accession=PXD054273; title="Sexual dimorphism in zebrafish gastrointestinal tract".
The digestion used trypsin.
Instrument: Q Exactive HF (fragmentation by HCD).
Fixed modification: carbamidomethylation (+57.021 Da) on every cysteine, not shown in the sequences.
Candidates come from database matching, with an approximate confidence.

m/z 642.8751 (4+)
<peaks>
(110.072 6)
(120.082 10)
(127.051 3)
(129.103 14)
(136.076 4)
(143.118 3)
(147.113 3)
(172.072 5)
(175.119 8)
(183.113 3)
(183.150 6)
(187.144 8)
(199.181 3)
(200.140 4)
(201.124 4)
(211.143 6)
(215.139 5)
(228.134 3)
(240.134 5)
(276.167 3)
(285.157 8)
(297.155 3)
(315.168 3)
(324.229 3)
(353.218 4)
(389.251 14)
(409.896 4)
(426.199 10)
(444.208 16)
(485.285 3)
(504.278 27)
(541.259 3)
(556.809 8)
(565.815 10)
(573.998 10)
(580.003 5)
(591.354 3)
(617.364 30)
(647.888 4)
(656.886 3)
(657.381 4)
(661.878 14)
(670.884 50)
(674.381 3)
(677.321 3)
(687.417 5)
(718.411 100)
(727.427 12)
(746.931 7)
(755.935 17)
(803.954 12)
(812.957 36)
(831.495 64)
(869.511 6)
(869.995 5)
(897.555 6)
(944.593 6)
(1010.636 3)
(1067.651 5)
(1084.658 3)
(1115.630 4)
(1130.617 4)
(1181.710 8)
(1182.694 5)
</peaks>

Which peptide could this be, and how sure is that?
EGKEPPGPKPLPLLGNLLTLDLTR
Probability: 0.99

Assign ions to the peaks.
- 172.07: internal GN
- 175.12: y_1+
- 183.15: internal PL-CO
- 187.14: internal LT-CO
- 200.14: internal NL-CO
- 211.14: internal PL
- 215.14: internal LT
- 228.13: internal NL
- 276.17: y_2+
- 285.16: internal LGN
- 297.16: b_3-H2O+
- 315.17: b_3+
- 324.23: internal LPL
- 389.25: y_3+
- 409.90: b_12+++
- 426.20: b_4-H2O+
- 444.21: b_4+
- 485.29: b_14+++
- 504.28: y_4+
- 541.26: b_5+
- 556.81: b_11-H2O++
- 565.82: b_11++
- 580.00: b_17+++
- 617.36: y_5+
- 661.88: b_13-H2O++
- 670.88: b_13++
- 677.32: b_7-H2O+
- 718.41: y_6+
- 727.43: b_14++
- 746.93: b_15-H2O++
- 755.94: b_15++
- 803.95: b_16-H2O++
- 812.96: b_16++
- 831.50: y_7+
- 1130.62: b_11+
- 1182.69: y_22-H2O++

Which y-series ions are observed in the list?
y1, y2, y3, y4, y5, y6 and y7.